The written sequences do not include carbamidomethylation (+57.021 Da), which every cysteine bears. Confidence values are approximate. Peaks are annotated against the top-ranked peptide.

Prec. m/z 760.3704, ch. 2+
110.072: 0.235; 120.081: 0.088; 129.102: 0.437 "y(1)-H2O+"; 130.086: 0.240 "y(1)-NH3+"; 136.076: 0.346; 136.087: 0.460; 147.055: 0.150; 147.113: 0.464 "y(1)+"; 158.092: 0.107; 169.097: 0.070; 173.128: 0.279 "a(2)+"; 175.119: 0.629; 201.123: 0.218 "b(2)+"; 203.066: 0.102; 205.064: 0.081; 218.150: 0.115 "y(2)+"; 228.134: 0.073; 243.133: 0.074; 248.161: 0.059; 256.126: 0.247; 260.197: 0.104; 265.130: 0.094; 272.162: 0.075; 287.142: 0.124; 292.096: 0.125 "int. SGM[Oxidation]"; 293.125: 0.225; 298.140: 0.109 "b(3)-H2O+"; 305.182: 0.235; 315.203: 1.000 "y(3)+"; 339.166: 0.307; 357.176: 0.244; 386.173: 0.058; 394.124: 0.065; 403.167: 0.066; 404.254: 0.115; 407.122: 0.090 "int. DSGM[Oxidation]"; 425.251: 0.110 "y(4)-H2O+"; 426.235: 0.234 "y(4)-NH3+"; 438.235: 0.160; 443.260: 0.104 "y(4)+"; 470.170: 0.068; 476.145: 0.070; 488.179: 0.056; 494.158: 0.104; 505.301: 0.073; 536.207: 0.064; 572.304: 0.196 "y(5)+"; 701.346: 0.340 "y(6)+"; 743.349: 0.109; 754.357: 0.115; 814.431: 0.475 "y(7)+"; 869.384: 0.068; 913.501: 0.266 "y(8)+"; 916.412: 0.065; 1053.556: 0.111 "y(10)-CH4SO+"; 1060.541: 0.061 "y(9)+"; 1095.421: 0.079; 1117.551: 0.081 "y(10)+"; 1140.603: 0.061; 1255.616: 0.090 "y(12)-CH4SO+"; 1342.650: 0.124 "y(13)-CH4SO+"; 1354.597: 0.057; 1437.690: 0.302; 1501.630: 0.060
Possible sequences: {"ISDSGM[Oxidation]VLEEQPAK": "confident"}
Calculated monoisotopic mass: 1518.7236 Da
Precursor mass error: +1.8 ppm
Explained intensity: 47%
Bond coverage: 11 of 13
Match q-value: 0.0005
Order not fixed by the main ion series: I1-S2, D3-S4

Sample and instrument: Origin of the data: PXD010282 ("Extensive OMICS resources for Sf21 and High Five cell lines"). The study covers Spodoptera frugiperda and Trichoplusia ni. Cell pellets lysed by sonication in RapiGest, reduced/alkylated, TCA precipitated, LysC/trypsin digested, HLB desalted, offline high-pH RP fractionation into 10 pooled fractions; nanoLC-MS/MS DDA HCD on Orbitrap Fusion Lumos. Conditions of this sample: strain: Sf21; material: cells; extract: tryptic peptides, high pH reversed-phase prefractionated; method: MaxQuant Andromeda peak list, HCD FTMS. The protein sample was treated with trypsin for digestion. These are deconvoluted peaks, so an ion of higher charge, the precursor included, can appear at its 1+ m/z.